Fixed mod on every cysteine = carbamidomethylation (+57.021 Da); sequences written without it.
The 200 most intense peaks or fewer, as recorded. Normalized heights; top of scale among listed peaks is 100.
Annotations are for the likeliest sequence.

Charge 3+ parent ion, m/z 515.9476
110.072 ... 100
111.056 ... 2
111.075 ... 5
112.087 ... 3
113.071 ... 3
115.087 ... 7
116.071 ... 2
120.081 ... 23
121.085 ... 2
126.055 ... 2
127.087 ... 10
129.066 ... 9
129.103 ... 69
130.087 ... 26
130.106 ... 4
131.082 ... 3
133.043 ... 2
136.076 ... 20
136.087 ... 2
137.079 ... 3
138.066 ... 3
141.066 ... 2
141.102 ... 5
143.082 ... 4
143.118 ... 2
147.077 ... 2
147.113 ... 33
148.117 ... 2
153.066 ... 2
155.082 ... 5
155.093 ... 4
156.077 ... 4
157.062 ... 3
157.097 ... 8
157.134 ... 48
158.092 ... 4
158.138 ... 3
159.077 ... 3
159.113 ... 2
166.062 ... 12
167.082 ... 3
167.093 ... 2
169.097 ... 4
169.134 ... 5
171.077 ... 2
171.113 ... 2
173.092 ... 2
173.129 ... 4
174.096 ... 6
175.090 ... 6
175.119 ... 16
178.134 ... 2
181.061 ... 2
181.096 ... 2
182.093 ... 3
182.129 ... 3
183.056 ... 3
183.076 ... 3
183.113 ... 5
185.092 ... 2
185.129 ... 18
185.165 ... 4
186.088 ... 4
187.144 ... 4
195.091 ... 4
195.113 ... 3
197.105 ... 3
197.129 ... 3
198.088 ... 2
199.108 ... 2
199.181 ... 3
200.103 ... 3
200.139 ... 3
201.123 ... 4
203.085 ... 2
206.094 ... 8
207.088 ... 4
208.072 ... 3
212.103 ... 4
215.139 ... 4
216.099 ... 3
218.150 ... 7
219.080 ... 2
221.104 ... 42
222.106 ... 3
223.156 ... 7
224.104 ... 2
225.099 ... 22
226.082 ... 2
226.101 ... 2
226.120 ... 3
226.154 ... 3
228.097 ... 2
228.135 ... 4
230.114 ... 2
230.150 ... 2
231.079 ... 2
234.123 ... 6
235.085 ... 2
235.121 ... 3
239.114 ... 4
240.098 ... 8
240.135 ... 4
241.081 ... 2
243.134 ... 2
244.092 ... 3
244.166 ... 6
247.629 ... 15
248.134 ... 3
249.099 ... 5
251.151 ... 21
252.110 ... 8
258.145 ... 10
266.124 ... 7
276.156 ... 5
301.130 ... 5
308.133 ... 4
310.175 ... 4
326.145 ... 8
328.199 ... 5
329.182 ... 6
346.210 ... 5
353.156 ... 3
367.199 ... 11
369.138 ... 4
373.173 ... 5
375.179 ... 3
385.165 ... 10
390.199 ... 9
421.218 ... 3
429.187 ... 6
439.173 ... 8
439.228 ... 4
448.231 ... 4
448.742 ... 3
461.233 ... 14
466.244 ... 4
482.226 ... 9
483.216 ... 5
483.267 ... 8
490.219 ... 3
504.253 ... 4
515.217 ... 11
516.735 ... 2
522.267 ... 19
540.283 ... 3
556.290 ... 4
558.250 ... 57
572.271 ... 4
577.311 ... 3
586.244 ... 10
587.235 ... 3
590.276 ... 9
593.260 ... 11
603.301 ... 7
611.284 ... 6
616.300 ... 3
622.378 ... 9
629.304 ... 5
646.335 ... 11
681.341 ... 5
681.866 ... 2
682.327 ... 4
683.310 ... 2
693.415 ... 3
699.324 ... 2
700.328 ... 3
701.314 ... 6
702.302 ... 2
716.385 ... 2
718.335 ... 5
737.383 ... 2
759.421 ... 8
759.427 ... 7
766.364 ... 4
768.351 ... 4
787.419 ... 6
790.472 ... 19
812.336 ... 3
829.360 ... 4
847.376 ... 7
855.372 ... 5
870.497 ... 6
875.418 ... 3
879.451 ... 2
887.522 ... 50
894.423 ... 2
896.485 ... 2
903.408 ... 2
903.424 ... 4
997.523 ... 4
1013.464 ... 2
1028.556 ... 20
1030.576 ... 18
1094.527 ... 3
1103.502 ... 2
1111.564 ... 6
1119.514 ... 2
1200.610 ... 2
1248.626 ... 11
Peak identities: 147.113 -> y1 +K | 218.150 -> y2 +A | 346.210 -> y3 +Q | 483.267 -> y4 +H | 646.335 -> y5 +Y | 759.421 -> y6 +L | 896.485 -> y7 +H | 448.742 -> y7^2 | 997.523 -> y8 +T | 1111.564 -> y9 +N | 556.290 -> y9^2 | 1248.626 -> y10 +H | 185.129 -> b2 +AL | 787.419 -> b7 | 129.103 -> y1-18 | 130.087 -> y1-17 | 200.139 -> y2-18 | 201.123 -> y2-17 | 328.199 -> y3-18 | 329.182 -> y3-17 | 466.244 -> y4-17 | 629.304 -> y5-17 | 879.451 -> y7-17 | 1094.527 -> y9-17 | 616.300 -> y10-17^2 | 157.134 -> a2 | 759.427 -> a7 | 353.156 -> internal HNT | 429.187 -> internal YHQ | 490.219 -> internal HNTH | 110.072 -> imm H | 136.076 -> imm Y | 111.075 -> imm H iso1 | 130.106 -> y1-18 iso1 | 137.079 -> imm Y iso1 | 148.117 -> y1 iso1 | 158.138 -> a2 iso1
Sequence: ALLHNTHLYHQAK (confidence 0.99)
Modified residues: none | Elemental formula: C70H108N22O18 | Theoretical neutral mass: 1544.8212 Da | Error: -0.1 ppm | Explained intensity: 32% | Bonds covered: 11 of 12 | Residues the ladder does not order: A1-L2

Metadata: Species in the dataset: Spodoptera frugiperda and Trichoplusia ni. The digesting enzyme was trypsin. Multiply charged fragments may be listed at their singly charged m/z, since the data were charge-deconvoluted.